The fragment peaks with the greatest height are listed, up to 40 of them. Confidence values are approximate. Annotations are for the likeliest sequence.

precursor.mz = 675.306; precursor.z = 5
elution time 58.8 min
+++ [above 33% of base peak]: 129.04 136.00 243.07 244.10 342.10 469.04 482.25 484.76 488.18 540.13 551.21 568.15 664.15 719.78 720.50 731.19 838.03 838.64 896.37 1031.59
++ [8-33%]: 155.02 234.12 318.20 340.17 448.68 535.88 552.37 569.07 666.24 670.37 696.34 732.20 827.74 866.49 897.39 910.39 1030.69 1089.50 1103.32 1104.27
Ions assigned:
* 129.04 = y_1-H2O
* 136.00 = imm(Y)
* 243.07 = y_2-H2O
* 318.20 = y_3
* 469.04 = b_5
* 488.18 = y_5
* 568.15 = b_6
* 569.07 = b_6 isotope
* 719.78 = y_20^3
* 720.50 = y_13^2
* 731.19 = b_7
* 732.20 = b_7 isotope
* 827.74 = y_15^2
* 838.64 = y_23^3
* 910.39 = b_17^2
* 1030.69 = y_19^2
* 1103.32 = b_10
* 1104.27 = b_10 isotope
Candidate peptides:
  SGNADVYENEIPGGQYTNLHFQAHSMGLGNK + an aluminium ion in place of three protons (+23.958 Da) (site open), 0.40
  something unlisted, 0.60
Observed mass: 3371.494 Da

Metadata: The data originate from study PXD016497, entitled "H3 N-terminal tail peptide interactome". Species of origin: Xenopus laevis. The sample: material: egg extract; extract: biotinylated H3.3 N-terminal tail peptide pull-down, streptavidin beads. Proteins were digested with trypsin. The peptide ions were fragmented by HCD; the mass spectrometer was Orbitrap Fusion. Low-resolution MS/MS; allow 0.5 m/z on fragment masses.